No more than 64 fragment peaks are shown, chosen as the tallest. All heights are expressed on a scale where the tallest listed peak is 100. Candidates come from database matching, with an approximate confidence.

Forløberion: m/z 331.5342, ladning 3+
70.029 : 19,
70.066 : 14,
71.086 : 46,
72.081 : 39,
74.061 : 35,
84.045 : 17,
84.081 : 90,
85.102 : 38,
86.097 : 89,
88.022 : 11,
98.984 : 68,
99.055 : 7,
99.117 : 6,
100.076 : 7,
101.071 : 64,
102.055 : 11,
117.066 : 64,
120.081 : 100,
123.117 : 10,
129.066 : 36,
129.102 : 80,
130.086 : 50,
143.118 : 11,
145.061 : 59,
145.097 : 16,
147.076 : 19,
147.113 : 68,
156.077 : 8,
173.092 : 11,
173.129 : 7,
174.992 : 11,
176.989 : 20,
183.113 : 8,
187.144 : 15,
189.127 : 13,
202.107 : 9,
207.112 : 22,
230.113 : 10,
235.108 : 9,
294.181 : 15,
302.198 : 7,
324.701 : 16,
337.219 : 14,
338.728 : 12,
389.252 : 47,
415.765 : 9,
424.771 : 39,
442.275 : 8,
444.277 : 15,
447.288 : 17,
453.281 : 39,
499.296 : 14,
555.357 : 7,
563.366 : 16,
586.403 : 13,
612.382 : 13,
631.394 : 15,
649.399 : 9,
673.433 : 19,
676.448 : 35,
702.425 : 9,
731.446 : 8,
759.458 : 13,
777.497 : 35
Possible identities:
#1 SGATIRIFK (very high)
Mods: none | Chemical formula: C45H77N13O12 | Calculated monoisotopic mass: 991.5815 Da | Precursor mass error: -0.7 ppm | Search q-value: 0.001 | Neutral mass: 991.581 Da | Order not fixed by the main ion series: R6-I7
Assigned peaks:
70.029 : 19 n/a,
70.066 : 14 n/a,
71.086 : 46 n/a,
72.081 : 39 n/a,
74.061 : 35 y1^2,
84.045 : 17 n/a,
84.081 : 90 immonium K-17,
85.102 : 38 n/a,
86.097 : 89 immonium L/I,
88.022 : 11 n/a,
98.984 : 68 n/a,
99.055 : 7 n/a,
99.117 : 6 n/a,
100.076 : 7 n/a,
101.071 : 64 internal-GA-28,
102.055 : 11 n/a,
117.066 : 64 a2,
120.081 : 100 immonium F,
123.117 : 10 n/a,
129.066 : 36 internal-GA,
129.102 : 80 y1-18,
130.086 : 50 y1-17,
143.118 : 11 n/a,
145.061 : 59 b2,
145.097 : 16 internal-AT-28,
147.076 : 19 n/a,
147.113 : 68 y1,
156.077 : 8 n/a,
173.092 : 11 internal-AT,
173.129 : 7 n/a,
174.992 : 11 n/a,
176.989 : 20 n/a,
183.113 : 8 n/a,
187.144 : 15 n/a,
189.127 : 13 n/a,
202.107 : 9 n/a,
207.112 : 22 n/a,
230.113 : 10 internal-GAT,
235.108 : 9 n/a,
294.181 : 15 y2,
302.198 : 7 n/a,
324.701 : 16 n/a,
337.219 : 14 n/a,
338.728 : 12 y5^2,
389.252 : 47 y6^2,
415.765 : 9 y7-18^2,
424.771 : 39 y7^2,
442.275 : 8 internal-ATIR,
444.277 : 15 y8-18^2,
447.288 : 17 n/a,
453.281 : 39 y8^2,
499.296 : 14 n/a,
555.357 : 7 n/a,
563.366 : 16 y4,
586.403 : 13 n/a,
612.382 : 13 n/a,
631.394 : 15 n/a,
649.399 : 9 n/a,
673.433 : 19 n/a,
676.448 : 35 y5,
702.425 : 9 n/a,
731.446 : 8 n/a,
759.458 : 13 n/a,
777.497 : 35 y6

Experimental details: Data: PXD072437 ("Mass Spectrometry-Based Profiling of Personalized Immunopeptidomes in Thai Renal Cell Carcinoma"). The sample derives from Homo sapiens. No protease was used to prepare these peptides. The peptides were measured on Q Exactive HF.